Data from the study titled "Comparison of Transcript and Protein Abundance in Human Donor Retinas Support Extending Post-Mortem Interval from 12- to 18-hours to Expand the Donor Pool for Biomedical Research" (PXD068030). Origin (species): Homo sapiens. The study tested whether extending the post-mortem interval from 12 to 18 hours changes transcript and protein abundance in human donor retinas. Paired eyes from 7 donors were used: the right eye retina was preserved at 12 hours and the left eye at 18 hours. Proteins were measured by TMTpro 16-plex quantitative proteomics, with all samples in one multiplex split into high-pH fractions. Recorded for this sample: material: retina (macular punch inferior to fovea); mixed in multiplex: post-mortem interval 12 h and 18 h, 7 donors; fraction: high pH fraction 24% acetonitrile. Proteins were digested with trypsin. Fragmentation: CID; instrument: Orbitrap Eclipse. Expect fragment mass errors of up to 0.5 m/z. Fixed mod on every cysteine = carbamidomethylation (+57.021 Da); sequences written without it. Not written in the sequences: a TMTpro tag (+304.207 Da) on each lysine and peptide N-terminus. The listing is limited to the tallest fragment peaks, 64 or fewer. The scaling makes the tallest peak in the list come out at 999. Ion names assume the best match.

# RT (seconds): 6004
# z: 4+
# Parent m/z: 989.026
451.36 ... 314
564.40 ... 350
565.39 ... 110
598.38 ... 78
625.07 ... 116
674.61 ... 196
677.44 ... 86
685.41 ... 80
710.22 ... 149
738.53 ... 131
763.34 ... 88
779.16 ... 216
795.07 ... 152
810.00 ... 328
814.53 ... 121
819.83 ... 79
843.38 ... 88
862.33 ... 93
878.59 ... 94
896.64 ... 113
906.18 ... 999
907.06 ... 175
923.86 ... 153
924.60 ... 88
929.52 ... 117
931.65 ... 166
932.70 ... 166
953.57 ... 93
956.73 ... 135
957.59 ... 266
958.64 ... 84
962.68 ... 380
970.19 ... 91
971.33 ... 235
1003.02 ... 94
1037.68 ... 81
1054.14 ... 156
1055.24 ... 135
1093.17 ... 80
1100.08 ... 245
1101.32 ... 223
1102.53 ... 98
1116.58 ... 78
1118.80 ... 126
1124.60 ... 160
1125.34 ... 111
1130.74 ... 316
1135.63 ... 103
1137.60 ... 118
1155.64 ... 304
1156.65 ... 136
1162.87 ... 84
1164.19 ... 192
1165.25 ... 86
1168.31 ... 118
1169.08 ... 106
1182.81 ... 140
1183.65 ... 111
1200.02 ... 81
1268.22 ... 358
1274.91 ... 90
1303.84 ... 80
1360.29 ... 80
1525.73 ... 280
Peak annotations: y2 (564.40), y1 (451.36), y9^2 or b11^2 (674.61), b7 or y14^2 (931.65), y17^2 (1054.14), b16^2 (923.86), y19^2 (1182.81), y18^2 (1118.80), b6-18 (814.53), y2 isotope (565.39), b18^2 (1003.02), b23^2 (1274.91), y3 (677.44)
Proposed peptide: LAGGNDVGIFVAGIQEGTSAEQEGLQEGDQILK as its M+1 isotope, weak; or LAGGN(+0.98)DVGIFVAGIQEGTSAEQEGLQEGDQILK, very weak; or LAGGNDVGIFVAGIQ(+0.98)EGTSAEQEGLQEGDQILK, very weak
Protein's organism: Homo sapiens
Precursor neutral mass: 3952.075 Da (M+1 peak)